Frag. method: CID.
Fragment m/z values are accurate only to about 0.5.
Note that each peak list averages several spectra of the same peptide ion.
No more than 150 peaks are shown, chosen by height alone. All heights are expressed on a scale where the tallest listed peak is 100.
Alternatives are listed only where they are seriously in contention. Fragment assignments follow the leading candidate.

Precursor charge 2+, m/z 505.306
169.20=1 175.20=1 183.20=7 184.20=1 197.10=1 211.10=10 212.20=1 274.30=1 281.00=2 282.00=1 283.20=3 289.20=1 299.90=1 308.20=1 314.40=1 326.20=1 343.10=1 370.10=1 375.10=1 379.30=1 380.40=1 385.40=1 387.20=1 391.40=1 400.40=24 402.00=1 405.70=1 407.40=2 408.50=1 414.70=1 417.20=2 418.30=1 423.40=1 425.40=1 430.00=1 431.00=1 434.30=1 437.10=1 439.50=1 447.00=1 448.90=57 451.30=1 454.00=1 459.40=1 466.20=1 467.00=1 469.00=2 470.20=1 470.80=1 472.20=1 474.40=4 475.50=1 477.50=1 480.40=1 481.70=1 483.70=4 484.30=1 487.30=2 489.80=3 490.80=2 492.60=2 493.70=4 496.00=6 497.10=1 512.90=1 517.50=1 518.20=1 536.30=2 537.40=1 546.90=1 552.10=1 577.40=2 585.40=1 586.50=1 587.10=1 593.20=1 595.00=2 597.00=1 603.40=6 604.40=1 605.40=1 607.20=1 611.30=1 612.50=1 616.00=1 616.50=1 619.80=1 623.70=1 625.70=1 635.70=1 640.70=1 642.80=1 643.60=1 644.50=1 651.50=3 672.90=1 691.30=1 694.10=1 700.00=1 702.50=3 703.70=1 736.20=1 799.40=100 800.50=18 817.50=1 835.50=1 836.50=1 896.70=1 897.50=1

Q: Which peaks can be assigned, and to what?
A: 474.40 y4, 603.40 y5 +E, 702.50 y6 +V, 799.40 y7 +P, 400.40 y7^2, 448.90 y8^2 +P, 211.10 b2 +LP, 183.20 a2, 475.50 y4 iso1, 604.40 y5 iso1, 800.50 y7 iso1

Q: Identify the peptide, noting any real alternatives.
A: LPPVESLVR
Certainty: 99%

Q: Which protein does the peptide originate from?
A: Large ribosomal subunit protein bL19m (img1, Q9UT87), residues 164 to 172.